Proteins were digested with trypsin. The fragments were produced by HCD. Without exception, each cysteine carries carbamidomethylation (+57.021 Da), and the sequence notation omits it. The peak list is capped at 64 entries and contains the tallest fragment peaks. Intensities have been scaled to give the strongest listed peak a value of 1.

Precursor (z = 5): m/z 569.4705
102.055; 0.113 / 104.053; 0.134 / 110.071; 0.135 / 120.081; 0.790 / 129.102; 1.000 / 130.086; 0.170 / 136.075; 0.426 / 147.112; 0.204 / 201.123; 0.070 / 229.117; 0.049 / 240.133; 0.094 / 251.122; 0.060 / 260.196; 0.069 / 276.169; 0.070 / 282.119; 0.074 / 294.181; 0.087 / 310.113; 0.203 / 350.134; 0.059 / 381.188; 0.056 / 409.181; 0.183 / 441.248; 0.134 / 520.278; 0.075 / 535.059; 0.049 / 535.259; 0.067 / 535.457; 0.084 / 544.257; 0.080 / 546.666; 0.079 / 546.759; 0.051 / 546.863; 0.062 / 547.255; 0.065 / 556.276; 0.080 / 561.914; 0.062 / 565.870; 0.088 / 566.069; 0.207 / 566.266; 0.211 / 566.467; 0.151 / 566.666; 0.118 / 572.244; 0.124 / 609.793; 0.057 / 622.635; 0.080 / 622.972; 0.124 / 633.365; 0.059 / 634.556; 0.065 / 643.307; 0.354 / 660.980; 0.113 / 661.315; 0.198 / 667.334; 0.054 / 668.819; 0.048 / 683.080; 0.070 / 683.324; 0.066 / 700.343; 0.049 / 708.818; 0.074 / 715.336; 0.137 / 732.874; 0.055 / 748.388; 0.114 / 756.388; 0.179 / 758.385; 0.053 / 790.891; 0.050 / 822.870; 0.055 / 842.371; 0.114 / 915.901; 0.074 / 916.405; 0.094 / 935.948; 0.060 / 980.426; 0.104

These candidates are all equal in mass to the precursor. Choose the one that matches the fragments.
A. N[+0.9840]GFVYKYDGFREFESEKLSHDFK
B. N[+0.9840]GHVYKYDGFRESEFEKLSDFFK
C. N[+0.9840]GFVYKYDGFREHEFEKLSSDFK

B

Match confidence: 0.99
Fragment annotation: 147.112 y1, 294.181 y2, 441.248 y3, 556.276 y4, 643.307 y5, 756.388 y6, 622.635 y15(3+), 660.980 y16(3+), 715.336 y17(3+), 535.059 y21(5+), 310.113 b3, 409.181 b4, 572.244 b5, 700.343 b6, 842.371 b14(2+), 561.914 b14(3+), 915.901 b15(2+), 980.426 b16(2+), 129.102 y1-H2O, 130.086 y1-NH3, 276.169 y2-H2O, 282.119 a3, 381.188 a4, 565.870 prec-H2O(5+), 566.069 prec-NH3(5+), 201.123 internal LS, 350.134 internal SDF, 102.055 immonium E, 110.071 immonium H, 120.081 immonium F, 136.075 immonium Y, 535.259 y21(5+) iso1, 535.457 y21(5+) iso2, 566.266 prec-NH3(5+) iso1, 566.467 prec-NH3(5+) iso2, 566.666 prec-NH3(5+) iso3, 622.972 y15(3+) iso1, 661.315 y16(3+) iso1, 916.405 b15(2+) iso1